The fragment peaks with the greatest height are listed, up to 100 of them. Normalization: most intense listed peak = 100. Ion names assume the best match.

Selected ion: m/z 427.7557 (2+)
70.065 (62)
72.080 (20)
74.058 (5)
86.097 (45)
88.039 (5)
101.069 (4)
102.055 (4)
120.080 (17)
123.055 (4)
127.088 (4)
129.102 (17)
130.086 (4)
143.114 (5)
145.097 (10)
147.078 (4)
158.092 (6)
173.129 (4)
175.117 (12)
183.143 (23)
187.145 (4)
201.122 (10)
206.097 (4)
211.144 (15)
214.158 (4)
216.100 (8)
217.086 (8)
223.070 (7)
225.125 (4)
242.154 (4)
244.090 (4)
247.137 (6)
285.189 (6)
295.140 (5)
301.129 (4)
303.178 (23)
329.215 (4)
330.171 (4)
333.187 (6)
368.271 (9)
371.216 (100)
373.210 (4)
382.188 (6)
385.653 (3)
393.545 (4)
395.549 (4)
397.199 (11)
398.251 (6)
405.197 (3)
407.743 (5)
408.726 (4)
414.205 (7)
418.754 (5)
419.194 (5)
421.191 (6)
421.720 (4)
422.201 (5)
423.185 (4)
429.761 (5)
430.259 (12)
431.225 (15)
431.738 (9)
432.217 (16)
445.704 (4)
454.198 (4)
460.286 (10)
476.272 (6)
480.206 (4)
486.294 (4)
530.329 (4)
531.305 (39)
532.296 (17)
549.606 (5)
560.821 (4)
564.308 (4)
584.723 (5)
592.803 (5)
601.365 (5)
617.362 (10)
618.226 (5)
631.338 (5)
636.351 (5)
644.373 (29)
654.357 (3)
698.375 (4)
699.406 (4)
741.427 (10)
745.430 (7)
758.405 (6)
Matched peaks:
y1	175.117
y2	303.178
y3	432.217
y5	644.373
y6	741.427
y6²⁺	371.216
b2	211.144
y1-NH3	158.092
y3-H2O	414.205
precursor-H2O²⁺	418.754
imm. P	70.065
imm. V	72.080
imm. L/I	86.097
imm. Q	101.069
imm. E	102.055
Rank 1: LPLVEQR
Certainty: fairly high, 85%
Chemical formula: C38H67N11O11
Monoisotopic mass: 853.5022 Da
Bonds covered: 5 of 6
From protein: Periplasmic chaperone PpiD (HU747_13960, A0ABR6V839)
Location: 383-389
Observed mass: 853.497 Da

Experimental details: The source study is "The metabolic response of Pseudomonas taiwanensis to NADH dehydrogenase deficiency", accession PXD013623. The sample comes from Pseudomonas taiwanensis. Experimental condition: strain: VLB120; material: cells. enzyme=trypsin. Measurements were performed with 6550 iFunnel Q-TOF LC/MS as the instrument.